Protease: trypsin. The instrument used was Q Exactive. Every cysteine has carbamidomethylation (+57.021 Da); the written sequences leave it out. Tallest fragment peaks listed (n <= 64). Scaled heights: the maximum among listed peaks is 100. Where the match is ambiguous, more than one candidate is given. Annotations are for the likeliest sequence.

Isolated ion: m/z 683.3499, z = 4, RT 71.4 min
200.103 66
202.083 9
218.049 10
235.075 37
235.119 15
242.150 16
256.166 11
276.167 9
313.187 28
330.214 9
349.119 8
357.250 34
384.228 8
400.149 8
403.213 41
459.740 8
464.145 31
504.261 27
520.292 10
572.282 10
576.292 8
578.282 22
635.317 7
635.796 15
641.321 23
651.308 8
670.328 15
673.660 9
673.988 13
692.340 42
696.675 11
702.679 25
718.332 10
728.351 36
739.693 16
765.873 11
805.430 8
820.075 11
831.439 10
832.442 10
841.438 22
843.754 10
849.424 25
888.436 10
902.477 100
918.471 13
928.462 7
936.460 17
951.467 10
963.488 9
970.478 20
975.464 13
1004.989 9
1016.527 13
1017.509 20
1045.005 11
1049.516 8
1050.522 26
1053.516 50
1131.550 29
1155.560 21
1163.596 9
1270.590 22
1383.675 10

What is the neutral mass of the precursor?
Multiplying (m/z − 1.00728) by 4 gives a neutral mass of 2729.370 Da.

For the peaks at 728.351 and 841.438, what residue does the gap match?
The residue mass of leucine or isoleucine (L/I) is 113.084, which matches the gap of 113.087.

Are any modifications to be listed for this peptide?
The answer is no.

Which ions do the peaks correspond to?
200.103 (internal AQ), 1053.516 (y19(2+)), 692.340 (y12(2+)), 403.213 (y3), 728.351 (y6), 313.187 (internal IAQ), 504.261 (y4), 702.679 (y19(3+)), 849.424 (y23(3+)), 641.321 (y5), 841.438 (y7), 578.282 (y10(2+)), 1270.590 (y11), 1155.560 (y10), 970.478 (y8), 936.460 (y17(2+)), 242.150 (internal QL), 635.796 (y11(2+)), 670.328 (y18(3+)), 235.119 (internal PH), 256.166 (b3), 765.873 (y13(2+)), 1045.005 (y19-17(2+)), 1383.675 (y12), 1004.989 (y18(2+)), 576.292 (internal PHGGQV), 384.228 (b4)

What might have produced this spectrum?
AIAQLQPHGGQVFLDGQELSHTPMR (99%)
Likely interfering peptide: SM(ox)NDPLGDMLTR (2+, m/z 683.31): 235.075 (b2), 276.167 (y2), 349.119 (b3), 464.145 (b4), 520.292 (y4), 635.317 (y5), 805.430 (y7), 902.477 (y8), 1017.509 (y9), 1131.550 (y10)